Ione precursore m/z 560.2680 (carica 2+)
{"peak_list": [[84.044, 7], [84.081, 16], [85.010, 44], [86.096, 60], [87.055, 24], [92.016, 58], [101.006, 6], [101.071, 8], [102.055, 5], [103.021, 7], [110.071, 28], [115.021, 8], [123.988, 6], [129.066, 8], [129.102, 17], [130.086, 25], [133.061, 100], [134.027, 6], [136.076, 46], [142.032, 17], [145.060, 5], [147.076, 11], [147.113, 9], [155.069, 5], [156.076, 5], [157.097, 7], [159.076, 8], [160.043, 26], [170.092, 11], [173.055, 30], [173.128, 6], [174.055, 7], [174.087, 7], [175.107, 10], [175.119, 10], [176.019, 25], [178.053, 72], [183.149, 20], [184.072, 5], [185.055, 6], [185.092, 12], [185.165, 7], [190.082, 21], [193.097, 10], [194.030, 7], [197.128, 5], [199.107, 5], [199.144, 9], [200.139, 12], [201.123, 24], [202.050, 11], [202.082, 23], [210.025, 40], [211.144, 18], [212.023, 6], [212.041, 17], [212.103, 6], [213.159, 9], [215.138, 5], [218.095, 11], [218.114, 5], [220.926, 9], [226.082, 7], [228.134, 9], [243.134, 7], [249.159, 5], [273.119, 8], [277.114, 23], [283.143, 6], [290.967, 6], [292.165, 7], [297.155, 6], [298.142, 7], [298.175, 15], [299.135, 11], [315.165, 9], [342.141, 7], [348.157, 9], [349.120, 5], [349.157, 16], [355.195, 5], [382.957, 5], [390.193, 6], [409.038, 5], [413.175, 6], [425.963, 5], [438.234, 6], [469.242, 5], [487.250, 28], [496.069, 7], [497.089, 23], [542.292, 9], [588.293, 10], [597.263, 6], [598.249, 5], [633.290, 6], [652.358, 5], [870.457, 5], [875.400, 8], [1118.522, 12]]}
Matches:
- NSASATTPLSGN 0.99
PTMs: none; Molecular formula: C44H74N14O20; Calculated mass: 1118.5204 Da; Mass error: +1.0 ppm; Bonds covered: 7 of 11; Protein match: Leucine-rich repeat flightless-interacting protein 2 (Lrrfip2, A0A668KLE1); Organism: Mus musculus; Stretches of unproven order: N1-S2, S4-T6, P8-L9
Fragment matches: {"L/I immonium": 86.096, "a1": 87.055, "y1": 133.061, "y2-NH3": 173.055, "a2": 174.087, "b2-H2O": 184.072, "b2-NH3": 185.055, "y2": 190.082, "b2": 202.082, "b3": 273.119, "y3": 277.114, "int(PLS)": 298.175, "b4-H2O": 342.141, "int(PLSG)": 355.195, "b5-H2O": 413.175, "y5-H2O": 469.242, "y5": 487.250, "y6": 588.293}

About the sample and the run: The sample comes from Mus musculus. Recorded for this sample: strain: C57BL/6J; material: testis; time: 8 weeks of age; extract: calmodulin immunoprecipitation eluate. The digestion used trypsin. Instrument for these spectra: Q Exactive HF. Fragments with a clear isotope pattern were recalculated as singly charged ions.